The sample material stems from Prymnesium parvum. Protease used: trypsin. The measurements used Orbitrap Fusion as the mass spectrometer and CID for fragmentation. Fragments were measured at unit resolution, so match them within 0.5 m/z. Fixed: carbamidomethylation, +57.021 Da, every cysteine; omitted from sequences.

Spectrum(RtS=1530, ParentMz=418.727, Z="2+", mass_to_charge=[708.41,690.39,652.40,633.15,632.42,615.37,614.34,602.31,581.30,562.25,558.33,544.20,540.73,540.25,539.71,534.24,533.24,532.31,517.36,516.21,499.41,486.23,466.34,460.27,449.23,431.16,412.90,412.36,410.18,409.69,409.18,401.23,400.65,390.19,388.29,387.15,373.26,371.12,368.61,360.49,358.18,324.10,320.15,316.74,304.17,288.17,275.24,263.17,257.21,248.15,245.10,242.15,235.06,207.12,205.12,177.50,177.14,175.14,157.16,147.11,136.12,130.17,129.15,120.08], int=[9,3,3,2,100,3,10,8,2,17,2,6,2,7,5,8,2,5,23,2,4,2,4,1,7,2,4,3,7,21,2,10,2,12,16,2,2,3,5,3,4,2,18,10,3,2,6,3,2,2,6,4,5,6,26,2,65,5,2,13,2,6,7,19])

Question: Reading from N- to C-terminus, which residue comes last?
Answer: Lysine, K.

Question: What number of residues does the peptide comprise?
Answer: 7 residues long.

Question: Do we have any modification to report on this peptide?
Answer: No.

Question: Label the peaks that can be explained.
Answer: 147.11 (y1), 275.24 (y2), 388.29 (y3), 517.36 (y4), 632.42 (y5), 316.74 (y5^2+), 390.19 (y6^2+), 205.12 (b2), 320.15 (b3), 449.23 (b4), 562.25 (b5), 690.39 (b6), 129.15 (y1-H2O), 257.21 (y2-H2O), 499.41 (y4-H2O), 614.34 (y5-H2O), 431.16 (b4-H2O), 544.20 (b5-H2O), 177.14 (a2), 534.24 (a5), 409.69 (p-H2O^2+), 120.08 (F immonium)

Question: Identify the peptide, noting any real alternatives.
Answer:
#1 GFDELKK	confident

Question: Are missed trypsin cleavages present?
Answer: Number missed: 1, directly after K6.

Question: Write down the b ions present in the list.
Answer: b2, b3, b4, b5 and b6.

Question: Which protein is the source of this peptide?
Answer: Thioredoxin domain-containing protein (AB1Y20_016992, A0AB34IC41), residues 63 to 69.